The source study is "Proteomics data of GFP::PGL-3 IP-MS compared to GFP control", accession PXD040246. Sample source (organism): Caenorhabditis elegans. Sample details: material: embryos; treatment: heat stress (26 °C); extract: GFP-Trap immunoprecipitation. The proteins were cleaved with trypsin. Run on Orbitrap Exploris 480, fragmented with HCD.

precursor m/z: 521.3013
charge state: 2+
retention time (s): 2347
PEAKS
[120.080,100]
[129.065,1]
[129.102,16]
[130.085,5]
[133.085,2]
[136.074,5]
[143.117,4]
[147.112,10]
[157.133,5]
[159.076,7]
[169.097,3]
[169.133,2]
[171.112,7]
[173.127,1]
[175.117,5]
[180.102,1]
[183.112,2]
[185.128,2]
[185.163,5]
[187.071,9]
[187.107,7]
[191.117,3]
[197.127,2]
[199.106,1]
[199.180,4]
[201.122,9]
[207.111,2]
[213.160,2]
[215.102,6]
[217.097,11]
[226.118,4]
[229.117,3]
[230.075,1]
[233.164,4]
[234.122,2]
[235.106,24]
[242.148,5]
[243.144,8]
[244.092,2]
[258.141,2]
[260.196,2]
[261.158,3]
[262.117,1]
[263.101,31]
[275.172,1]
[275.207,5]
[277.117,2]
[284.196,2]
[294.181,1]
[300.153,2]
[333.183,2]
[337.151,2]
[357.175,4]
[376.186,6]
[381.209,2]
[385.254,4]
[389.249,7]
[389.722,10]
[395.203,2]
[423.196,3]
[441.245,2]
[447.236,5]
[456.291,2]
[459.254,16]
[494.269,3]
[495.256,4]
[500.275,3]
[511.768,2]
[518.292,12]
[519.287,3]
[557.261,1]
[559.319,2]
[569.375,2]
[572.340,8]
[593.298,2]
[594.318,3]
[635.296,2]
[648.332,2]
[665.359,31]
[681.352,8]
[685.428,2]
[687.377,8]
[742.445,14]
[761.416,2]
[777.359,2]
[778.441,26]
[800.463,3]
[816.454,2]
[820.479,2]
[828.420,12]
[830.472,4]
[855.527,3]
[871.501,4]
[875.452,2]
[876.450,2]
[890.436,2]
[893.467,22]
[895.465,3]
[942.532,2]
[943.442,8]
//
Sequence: DALGLLPSQK
Confidence: 90%
Mods: none
Elemental formula: C46H80N12O15
Monoisotopic mass: 1040.5866 Da
Error: +1.4 ppm
Explained intensity: 16%
Cleavages seen: 7 of 9
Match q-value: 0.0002
Protein's organism: Caenorhabditis elegans
Neutral mass: 1040.588 Da
Peak identities: y1-H2O = 129.102, y1-NH3 = 130.085, y1 = 147.112, a2 = 159.076, b2 = 187.071, y2-NH3 = 258.141, y2 = 275.172, b3 = 300.153, b4 = 357.175, y4-H2O = 441.245, y4 = 459.254, y5 = 572.340, y6 = 685.428, y7 = 742.445, y8 = 855.527